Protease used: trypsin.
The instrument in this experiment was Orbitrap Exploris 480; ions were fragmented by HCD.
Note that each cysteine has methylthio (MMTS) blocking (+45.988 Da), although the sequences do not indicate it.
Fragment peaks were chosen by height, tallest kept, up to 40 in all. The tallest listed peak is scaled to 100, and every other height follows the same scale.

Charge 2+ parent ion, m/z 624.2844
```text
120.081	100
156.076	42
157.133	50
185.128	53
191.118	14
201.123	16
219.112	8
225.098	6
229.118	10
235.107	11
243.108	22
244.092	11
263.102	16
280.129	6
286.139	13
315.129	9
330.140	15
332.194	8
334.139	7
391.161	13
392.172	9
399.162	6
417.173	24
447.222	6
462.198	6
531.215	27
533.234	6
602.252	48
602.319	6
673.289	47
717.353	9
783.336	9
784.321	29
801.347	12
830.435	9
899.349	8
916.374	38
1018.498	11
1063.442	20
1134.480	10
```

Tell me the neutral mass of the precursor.
Mass (neutral) 1246.554 Da, computed as (m/z − 1.00728) × 2.

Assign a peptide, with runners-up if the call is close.
- LAFDQAANSSSH 0.99

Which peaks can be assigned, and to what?
156.076  y1 +H
243.108  y2 +S
330.140  y3 +S
417.173  y4 +S
531.215  y5 +N
602.252  y6 +A
673.289  y7 +A
801.347  y8 +Q
916.374  y9 +D
1063.442  y10 +F
1134.480  y11 +A
185.128  b2 +LA
332.194  b3 +F
447.222  b4 +D
717.353  b7 +QAA
225.098  y2-H2O
399.162  y4-H2O
783.336  y8-H2O
784.321  y8-NH3
392.172  y8-H2O^2
899.349  y9-NH3
157.133  a2
191.118  int(AF-CO)
219.112  int(AF)
235.107  int(FD-CO)
244.092  int(DQ)
263.102  int(FD)
315.129  int(DQA)
334.139  int(AFD)
391.161  int(FDQ)
462.198  int(AFDQ)
120.081  Imm-F

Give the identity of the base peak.
m/z 120.081 is Imm-F: the immonium ion of phenylalanine.

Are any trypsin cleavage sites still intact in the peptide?
Missed sites: 0.

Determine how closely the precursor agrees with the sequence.
The theoretical value, m/z 624.2862, yields a relative error of -2.9 ppm.

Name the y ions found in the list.
y1, y2, y3, y4, y5, y6, y7, y8, y9, y10 and y11.